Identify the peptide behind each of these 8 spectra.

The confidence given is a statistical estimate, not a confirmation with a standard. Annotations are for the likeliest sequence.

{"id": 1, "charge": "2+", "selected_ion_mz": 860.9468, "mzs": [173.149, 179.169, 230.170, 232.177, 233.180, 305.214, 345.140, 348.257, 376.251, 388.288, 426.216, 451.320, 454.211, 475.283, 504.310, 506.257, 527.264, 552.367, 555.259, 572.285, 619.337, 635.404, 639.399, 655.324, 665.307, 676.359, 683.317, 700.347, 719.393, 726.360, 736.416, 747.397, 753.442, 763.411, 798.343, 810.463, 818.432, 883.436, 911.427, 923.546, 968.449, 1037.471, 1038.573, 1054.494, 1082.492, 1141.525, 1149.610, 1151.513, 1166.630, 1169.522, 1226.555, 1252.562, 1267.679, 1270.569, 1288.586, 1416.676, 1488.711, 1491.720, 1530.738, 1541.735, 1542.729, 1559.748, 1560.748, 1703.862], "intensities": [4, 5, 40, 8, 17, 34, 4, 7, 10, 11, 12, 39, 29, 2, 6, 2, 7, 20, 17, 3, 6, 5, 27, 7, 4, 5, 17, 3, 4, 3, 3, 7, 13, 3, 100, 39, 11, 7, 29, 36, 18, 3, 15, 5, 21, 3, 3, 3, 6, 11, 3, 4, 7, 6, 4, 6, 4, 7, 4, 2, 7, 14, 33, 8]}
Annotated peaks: 451.320 (y(1) +K[+304.2071]), 552.367 (y(2) +T), 639.399 (y(3) +S), 753.442 (y(4) +N), 810.463 (y(5) +G), 923.546 (y(6) +L), 1038.573 (y(7) +D), 1166.630 (y(8) +Q), 1267.679 (y(9) +T), 454.211 (b(1) +[+304.2071]-C[+45.9877]), 555.259 (b(2) +T), 683.317 (b(3) +Q), 798.343 (b(4) +D), 911.427 (b(5) +L), 968.449 (b(6) +G), 1082.492 (b(7) +N), 1169.522 (b(8) +S), 1270.569 (b(9) +T), 736.416 (y(4)-NH3), 1149.610 (y(8)-NH3), 665.307 (b(3)-H2O), 1151.513 (b(8)-H2O), 1252.562 (b(9)-H2O), 426.216 (a(1)), 527.264 (a(2)), 655.324 (a(3)), 883.436 (a(5)), 1054.494 (a(7)), 1141.525 (a(8)), 345.140 (internal TQD), 305.214 (cleaved tag)
Interpretation: [+304.2071]-C[+45.9877]TQDLGNSTK[+304.2071]
Probability correct: 0.90
Observed mass: 1719.879 Da

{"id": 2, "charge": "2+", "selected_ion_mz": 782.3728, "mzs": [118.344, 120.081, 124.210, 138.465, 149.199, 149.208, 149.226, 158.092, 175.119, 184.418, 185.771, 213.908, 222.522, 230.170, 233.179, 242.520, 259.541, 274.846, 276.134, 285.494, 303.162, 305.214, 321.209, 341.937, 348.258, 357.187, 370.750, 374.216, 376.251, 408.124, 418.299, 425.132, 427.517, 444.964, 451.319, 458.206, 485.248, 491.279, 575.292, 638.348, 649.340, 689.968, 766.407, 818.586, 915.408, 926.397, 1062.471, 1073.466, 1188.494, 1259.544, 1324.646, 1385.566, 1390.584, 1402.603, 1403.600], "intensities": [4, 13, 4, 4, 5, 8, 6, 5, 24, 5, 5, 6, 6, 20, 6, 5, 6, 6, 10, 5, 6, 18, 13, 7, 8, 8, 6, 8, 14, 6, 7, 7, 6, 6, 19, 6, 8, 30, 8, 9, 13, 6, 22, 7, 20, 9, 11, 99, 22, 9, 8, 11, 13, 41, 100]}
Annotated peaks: 175.119 (y(1) +R), 374.216 (y(3) +QA), 649.340 (y(5) +FQ), 926.397 (y(7) +QC[+45.9877]), 1073.466 (y(8) +F), 1188.494 (y(9) +D), 376.251 (b(1) +[+304.2071]-A), 491.279 (b(2) +D), 638.348 (b(3) +F), 766.407 (b(4) +Q), 915.408 (b(5) +C[+45.9877]), 1062.471 (b(6) +F), 158.092 (y(1)-NH3), 357.187 (y(3)-NH3), 485.248 (y(4)-NH3), 348.258 (a(1)), 276.134 (internal FQ), 425.132 (internal FQC[+45.9877]), 120.081 (immonium F), 305.214 (cleaved tag)
Interpretation: [+304.2071]-ADFQC[+45.9877]FQQAR
Probability correct: 0.90
Observed mass: 1562.731 Da

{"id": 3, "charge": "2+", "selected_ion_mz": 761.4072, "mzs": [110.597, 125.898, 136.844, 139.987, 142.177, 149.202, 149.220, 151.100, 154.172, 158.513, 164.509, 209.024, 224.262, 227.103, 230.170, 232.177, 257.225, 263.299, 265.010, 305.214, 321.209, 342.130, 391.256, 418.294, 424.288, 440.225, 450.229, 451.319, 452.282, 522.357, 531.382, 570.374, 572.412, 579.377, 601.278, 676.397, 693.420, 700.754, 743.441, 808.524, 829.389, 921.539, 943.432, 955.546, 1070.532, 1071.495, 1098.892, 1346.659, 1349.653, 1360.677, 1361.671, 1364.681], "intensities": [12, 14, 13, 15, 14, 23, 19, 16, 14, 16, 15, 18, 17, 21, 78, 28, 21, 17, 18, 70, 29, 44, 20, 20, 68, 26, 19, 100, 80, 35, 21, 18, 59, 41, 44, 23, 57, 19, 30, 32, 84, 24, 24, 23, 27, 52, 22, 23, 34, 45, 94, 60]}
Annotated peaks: 451.319 (y(1) +K[+304.2071]), 522.357 (y(2) +A), 579.377 (y(3) +G), 693.420 (y(4) +N), 921.539 (y(6) +LD), 1070.532 (y(7) +C[+45.9877]), 452.282 (b(1) +[+304.2071]-F), 601.278 (b(2) +C[+45.9877]), 829.389 (b(4) +LD), 943.432 (b(5) +N), 1071.495 (b(7) +GA), 676.397 (y(4)-NH3), 424.288 (a(1)), 305.214 (cleaved tag)
Interpretation: [+304.2071]-FC[+45.9877]LDNGAK[+304.2071]
Probability correct: 0.90
Observed mass: 1520.800 Da

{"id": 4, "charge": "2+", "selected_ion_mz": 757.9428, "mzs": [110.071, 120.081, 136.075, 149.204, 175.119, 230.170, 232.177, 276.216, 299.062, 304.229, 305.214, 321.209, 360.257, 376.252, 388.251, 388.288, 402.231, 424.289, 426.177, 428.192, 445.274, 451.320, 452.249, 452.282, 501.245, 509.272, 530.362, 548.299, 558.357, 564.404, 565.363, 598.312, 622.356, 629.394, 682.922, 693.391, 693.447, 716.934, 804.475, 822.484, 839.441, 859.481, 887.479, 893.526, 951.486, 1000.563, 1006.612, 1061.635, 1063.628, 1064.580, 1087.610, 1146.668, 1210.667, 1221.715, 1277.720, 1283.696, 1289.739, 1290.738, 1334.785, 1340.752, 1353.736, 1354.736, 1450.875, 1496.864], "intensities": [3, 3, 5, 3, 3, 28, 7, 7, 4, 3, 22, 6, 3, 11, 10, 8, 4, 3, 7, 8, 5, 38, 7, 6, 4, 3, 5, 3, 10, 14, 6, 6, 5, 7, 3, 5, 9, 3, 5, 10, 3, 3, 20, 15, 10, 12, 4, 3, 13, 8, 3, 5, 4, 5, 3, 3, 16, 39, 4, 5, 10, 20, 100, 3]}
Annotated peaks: 451.320 (y(1) +K(+304.21)), 564.404 (y(2) +I), 693.447 (y(3) +E), 822.484 (y(4) +E), 893.526 (y(5) +A), 1006.612 (y(6) +L), 1063.628 (y(7) +G), 452.249 (b(1) +(+304.21)-M(+15.99)), 509.272 (b(2) +G), 622.356 (b(3) +L), 693.391 (b(4) +A), 951.486 (b(6) +EE), 804.475 (y(4)-H2O), 445.274 (b(2)-CH4SO), 558.357 (b(3)-CH4SO), 629.394 (b(4)-CH4SO), 887.479 (b(6)-CH4SO), 1000.563 (b(7)-CH4SO), 305.214 (cleaved tag)
Interpretation: (+304.21)-M(+15.99)GLAEEIK(+304.21)
Probability correct: 0.99
Calculated mass: 1513.8671 Da | Precursor mass error: +2.6 ppm | Explained intensity: 35% | Observed mass: 1513.871 Da

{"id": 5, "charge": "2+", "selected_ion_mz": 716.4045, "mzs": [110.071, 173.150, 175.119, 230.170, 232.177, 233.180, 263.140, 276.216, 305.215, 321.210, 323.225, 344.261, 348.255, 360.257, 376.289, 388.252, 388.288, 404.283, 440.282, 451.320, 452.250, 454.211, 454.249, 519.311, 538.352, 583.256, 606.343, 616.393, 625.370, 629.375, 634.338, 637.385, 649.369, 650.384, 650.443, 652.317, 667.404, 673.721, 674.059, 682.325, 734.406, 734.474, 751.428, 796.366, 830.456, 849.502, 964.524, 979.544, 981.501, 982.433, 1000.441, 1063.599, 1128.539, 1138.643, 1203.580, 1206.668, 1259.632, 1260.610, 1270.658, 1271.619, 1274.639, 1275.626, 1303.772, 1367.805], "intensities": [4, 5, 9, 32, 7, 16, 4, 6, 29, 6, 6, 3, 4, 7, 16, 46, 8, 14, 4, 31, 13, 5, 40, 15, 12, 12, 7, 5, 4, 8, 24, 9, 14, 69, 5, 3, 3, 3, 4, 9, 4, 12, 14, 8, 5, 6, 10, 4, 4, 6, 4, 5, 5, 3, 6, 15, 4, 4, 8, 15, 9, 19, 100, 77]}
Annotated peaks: 451.320 (y(1) +K(+304.21)), 538.352 (y(2) +S), 404.283 (b(1) +(+304.21)-V), 519.311 (b(2) +D), 634.338 (b(3) +D), 734.474 (y(4)-CH4SO), 849.502 (y(5)-CH4SO), 964.524 (y(6)-CH4SO), 830.456 (b(5)-CH4SO), 376.289 (a(1)), 606.343 (a(3)), 305.215 (cleaved tag)
Interpretation: (+304.21)-VDDM(+15.99)LSK(+304.21)
Probability correct: 0.90
Calculated mass: 1430.7936 Da | Precursor mass error: +0.6 ppm | Explained intensity: 21% | Observed mass: 1430.794 Da

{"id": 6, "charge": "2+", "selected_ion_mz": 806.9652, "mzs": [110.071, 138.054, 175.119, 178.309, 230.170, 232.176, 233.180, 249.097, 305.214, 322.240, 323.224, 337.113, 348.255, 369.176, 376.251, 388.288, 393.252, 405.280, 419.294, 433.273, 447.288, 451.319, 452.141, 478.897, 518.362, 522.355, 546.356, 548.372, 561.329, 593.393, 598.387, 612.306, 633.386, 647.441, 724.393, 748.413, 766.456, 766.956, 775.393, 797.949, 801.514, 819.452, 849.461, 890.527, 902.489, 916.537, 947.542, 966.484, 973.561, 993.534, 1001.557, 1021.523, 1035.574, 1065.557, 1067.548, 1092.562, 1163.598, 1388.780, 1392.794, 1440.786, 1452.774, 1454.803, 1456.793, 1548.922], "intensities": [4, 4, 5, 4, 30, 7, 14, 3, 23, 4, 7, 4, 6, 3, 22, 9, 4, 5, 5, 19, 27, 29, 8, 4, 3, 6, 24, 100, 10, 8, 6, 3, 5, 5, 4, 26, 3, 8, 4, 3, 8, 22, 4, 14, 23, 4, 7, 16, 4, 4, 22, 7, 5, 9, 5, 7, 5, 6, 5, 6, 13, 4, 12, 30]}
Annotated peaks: 451.319 (y(1) +K(+304.21)), 548.372 (y(2) +P), 647.441 (y(3) +V), 376.251 (b(1) +(+304.21)-A), 447.288 (b(2) +A), 546.356 (b(3) +V), 633.386 (b(4) +S), 748.413 (b(5) +D), 819.452 (b(6) +A), 966.484 (b(7) +M(+15.99)), 1065.557 (b(8) +V), 801.514 (y(5)-CH4SO), 916.537 (y(6)-CH4SO), 902.489 (b(7)-CH4SO), 1001.557 (b(8)-CH4SO), 348.255 (a(1)), 419.294 (a(2)), 518.362 (a(3)), 305.214 (cleaved tag)
Interpretation: (+304.21)-AAVSDAM(+15.99)VPK(+304.21)
Probability correct: 0.99
Calculated mass: 1611.9151 Da | Precursor mass error: +0.4 ppm | Explained intensity: 53% | Observed mass: 1611.916 Da

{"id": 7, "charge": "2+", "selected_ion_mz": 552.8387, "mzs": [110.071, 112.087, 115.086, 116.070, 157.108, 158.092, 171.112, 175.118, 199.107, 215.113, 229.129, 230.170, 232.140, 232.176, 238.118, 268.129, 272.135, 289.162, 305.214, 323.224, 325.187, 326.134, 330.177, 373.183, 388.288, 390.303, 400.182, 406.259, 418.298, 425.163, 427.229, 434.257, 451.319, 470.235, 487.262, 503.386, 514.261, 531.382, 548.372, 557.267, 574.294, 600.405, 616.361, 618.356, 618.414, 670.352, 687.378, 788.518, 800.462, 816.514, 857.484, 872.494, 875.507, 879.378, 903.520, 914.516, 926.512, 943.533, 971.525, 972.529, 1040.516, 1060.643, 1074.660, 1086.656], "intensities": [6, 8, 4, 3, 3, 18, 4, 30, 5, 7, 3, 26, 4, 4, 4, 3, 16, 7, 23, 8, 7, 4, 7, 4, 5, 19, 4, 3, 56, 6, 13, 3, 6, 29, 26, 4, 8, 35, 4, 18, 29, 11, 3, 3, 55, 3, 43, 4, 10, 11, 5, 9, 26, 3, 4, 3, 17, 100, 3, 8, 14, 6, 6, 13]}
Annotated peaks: 175.118 (y(1) +R), 232.140 (y(2) +G), 289.162 (y(3) +G), 487.262 (y(5) +PT), 574.294 (y(6) +S), 687.378 (y(7) +I), 418.298 (b(1) +(+304.21)-L), 531.382 (b(2) +I), 618.414 (b(3) +S), 816.514 (b(5) +PT), 157.108 (y(1)-H2O), 158.092 (y(1)-NH3), 215.113 (y(2)-NH3), 272.135 (y(3)-NH3), 373.183 (y(4)-NH3), 470.235 (y(5)-NH3), 557.267 (y(6)-NH3), 670.352 (y(7)-NH3), 600.405 (b(3)-H2O), 390.303 (a(1)), 503.386 (a(2)), 788.518 (a(5)), 171.112 (internal PT-CO), 199.107 (internal PT), 112.087 (immonium R-NH3), 305.214 (cleaved tag)
Interpretation: (+304.21)-LISPTGGR
Probability correct: 0.99
Calculated mass: 1103.6623 Da | Precursor mass error: +0.5 ppm | Explained intensity: 56% | Observed mass: 1103.663 Da

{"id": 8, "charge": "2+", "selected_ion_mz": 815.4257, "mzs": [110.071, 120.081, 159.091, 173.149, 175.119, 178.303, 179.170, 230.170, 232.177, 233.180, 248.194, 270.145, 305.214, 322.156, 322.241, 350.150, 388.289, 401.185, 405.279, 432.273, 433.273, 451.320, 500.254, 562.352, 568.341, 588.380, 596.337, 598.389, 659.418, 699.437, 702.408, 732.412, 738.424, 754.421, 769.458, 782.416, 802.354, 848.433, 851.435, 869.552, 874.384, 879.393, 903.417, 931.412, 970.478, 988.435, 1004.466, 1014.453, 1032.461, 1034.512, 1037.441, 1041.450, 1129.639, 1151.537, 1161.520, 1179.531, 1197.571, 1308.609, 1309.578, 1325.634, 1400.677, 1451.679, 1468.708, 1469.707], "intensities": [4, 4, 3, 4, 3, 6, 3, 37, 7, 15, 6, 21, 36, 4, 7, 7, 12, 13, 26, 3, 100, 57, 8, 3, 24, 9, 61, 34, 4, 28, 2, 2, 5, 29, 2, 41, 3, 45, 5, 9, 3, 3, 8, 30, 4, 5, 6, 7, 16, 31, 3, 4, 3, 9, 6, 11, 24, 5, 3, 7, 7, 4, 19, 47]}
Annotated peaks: 451.320 (y(1) +K[+304.2071]), 598.389 (y(2) +F), 699.437 (y(3) +T), 848.433 (y(4) +C[+45.9877]), 1034.512 (y(5) +W), 1197.571 (y(6) +Y), 433.273 (b(1) +[+304.2071]-Q), 596.337 (b(2) +Y), 782.416 (b(3) +W), 931.412 (b(4) +C[+45.9877]), 1032.461 (b(5) +T), 1179.531 (b(6) +F), 1014.453 (b(5)-H2O), 1161.520 (b(6)-H2O), 405.279 (a(1)), 568.341 (a(2)), 754.421 (a(3)), 903.417 (a(4)), 1004.466 (a(5)), 1151.537 (a(6)), 322.156 (internal YW-CO), 350.150 (internal YW), 120.081 (immonium F), 159.091 (immonium W), 305.214 (cleaved tag)
Interpretation: [+304.2071]-QYWC[+45.9877]TFK[+304.2071]
Probability correct: 0.90
Observed mass: 1628.837 Da

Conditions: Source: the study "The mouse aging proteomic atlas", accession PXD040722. Source organism: Mus musculus. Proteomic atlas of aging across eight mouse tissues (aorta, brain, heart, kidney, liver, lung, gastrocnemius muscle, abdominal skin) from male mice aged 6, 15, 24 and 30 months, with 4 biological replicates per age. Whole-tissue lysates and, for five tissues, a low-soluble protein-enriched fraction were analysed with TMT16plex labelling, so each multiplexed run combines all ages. The protease used was trypsin. Instrument used: Orbitrap Fusion Lumos.